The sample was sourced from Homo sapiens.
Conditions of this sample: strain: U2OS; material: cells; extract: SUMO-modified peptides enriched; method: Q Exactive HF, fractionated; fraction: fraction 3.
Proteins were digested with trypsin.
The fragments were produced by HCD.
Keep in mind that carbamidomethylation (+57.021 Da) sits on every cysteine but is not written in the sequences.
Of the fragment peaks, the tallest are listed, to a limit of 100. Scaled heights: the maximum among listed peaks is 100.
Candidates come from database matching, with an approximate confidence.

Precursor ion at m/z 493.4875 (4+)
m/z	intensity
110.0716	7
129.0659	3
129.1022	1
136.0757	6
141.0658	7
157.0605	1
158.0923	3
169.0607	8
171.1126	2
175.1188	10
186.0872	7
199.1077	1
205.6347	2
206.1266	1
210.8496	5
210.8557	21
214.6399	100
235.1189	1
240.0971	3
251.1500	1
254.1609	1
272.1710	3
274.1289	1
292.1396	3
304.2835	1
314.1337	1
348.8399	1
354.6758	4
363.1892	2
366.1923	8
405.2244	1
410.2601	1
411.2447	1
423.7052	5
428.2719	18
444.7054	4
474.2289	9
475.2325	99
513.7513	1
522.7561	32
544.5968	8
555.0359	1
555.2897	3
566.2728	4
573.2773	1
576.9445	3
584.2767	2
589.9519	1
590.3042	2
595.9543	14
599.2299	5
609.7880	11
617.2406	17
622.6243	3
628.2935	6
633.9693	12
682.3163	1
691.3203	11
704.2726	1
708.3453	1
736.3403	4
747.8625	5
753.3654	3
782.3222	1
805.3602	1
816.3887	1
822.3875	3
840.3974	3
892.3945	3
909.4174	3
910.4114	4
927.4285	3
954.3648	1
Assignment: ANGPHLYSSPTDSTDPRR, probability 99%
PTMs: none
Monoisotopic mass: 1969.9242 Da
Matched intensity: 64%
Cleavages seen: 14 of 17
Protein: PHD finger protein 12 (PHF12, Q96QT6)
Position in protein: 547-564
Taxon: Homo sapiens
Measured neutral mass: 1969.921 Da
Order not fixed by the main ion series: S13-D15, P16-R17
Fragment matches:
| m/z | ion |
|---|---|
| 175.1188 | y1 |
| 428.2719 | y3 |
| 214.6399 | y3++ |
| 366.1923 | y6++ |
| 423.7052 | y7++ |
| 474.2289 | y8++ |
| 522.7561 | y9++ |
| 348.8399 | y9+++ |
| 566.2728 | y10++ |
| 609.7880 | y11++ |
| 691.3203 | y12++ |
| 747.8625 | y13++ |
| 816.3887 | y14++ |
| 544.5968 | y14+++ |
| 576.9445 | y15+++ |
| 595.9543 | y16+++ |
| 633.9693 | y17+++ |
| 186.0872 | b2 |
| 590.3042 | b6 |
| 753.3654 | b7 |
| 840.3974 | b8 |
| 927.4285 | b9 |
| 410.2601 | y3-H2O |
| 411.2447 | y3-NH3 |
| 206.1266 | y3-NH3++ |
| 513.7513 | y9-H2O++ |
| 682.3163 | y12-H2O++ |
| 169.0607 | b2-NH3 |
| 573.2773 | b6-NH3 |
| 736.3403 | b7-NH3 |
| 822.3875 | b8-H2O |
| 909.4174 | b9-H2O |
| 910.4114 | b9-NH3 |
| 158.0923 | a2 |
| 171.1126 | int(PT-CO) |
| 199.1077 | int(PT) |
| 235.1189 | int(PH) |
| 251.1500 | int(HL) |
| 254.1609 | int(PR) |
| 292.1396 | int(GPH) |
| 314.1337 | int(PTD) |
| 405.2244 | int(GPHL) |
| 617.2406 | int(PTDSTD) |
| 110.0716 | imm(H) |
| 136.0757 | imm(Y) |